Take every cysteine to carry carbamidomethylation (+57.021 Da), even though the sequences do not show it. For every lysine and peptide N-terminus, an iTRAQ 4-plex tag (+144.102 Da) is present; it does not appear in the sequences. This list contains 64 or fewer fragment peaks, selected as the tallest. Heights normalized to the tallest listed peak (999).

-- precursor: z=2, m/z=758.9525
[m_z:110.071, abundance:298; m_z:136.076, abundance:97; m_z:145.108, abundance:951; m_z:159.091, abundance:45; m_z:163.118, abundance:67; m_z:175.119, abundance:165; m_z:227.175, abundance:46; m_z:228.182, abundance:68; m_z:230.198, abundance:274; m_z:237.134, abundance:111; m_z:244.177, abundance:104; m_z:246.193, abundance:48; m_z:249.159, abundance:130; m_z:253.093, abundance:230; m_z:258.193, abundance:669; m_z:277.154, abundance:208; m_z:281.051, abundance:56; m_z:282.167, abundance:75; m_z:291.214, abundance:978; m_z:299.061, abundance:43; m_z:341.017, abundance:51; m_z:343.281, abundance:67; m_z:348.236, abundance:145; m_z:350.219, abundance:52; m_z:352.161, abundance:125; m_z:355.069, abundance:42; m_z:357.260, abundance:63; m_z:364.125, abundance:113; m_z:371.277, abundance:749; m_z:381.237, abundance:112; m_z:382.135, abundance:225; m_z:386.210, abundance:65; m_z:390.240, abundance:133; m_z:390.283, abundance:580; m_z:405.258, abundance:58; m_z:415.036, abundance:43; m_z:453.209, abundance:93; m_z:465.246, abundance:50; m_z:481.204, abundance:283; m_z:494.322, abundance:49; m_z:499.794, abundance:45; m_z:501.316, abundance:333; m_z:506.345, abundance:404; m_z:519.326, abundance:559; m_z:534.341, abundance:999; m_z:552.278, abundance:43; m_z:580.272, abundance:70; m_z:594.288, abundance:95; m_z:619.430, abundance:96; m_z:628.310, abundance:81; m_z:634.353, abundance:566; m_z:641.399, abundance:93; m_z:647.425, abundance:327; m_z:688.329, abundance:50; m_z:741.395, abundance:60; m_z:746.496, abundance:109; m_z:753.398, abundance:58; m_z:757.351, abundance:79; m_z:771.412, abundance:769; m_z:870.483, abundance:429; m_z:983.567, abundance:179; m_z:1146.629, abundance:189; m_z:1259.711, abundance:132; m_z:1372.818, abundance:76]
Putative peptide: IIYIVHDEVK - 0.99
Modifications: only the fixed ones
Theoretical neutral mass: 1515.8904 Da
Share of listed intensity explained: 85%
Source protein: Proteasome subunit alpha type-3 (Psma3, O70435)
Protein's organism: Mus musculus
Observed mass: 1515.890 Da
Annotation: {"y1": 291.214, "y2": 390.283, "y3": 519.326, "y4": 634.353, "y5": 771.412, "y5++": 386.210, "y6": 870.483, "y7": 983.567, "y8": 1146.629, "y9": 1259.711, "b1": 258.193, "b2": 371.277, "b3": 534.341, "b4": 647.425, "b5": 746.496, "b7++": 499.794, "y3-H2O": 501.316, "y5-H2O": 753.398, "a1": 230.198, "a2": 343.281, "a3": 506.345, "a4": 619.430, "int(VH)": 237.134, "int(IY-CO)": 249.159, "int(HD)": 253.093, "int(IY)": 277.154, "int(IVH)": 350.219, "int(VHD)": 352.161, "int(HDE-H2O)": 364.125, "int(HDE)": 382.135, "int(IYI)": 390.240, "int(IVHD)": 465.246, "int(VHDE)": 481.204, "imm H": 110.071, "imm Y": 136.076, "intact tag": 145.108}

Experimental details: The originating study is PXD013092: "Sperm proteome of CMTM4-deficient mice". Organism of origin: Mus musculus. The sample: material: sperm; itraq mix: Cmtm4 knockout and wild type. enzyme=trypsin. Instrument for these spectra: Q Exactive.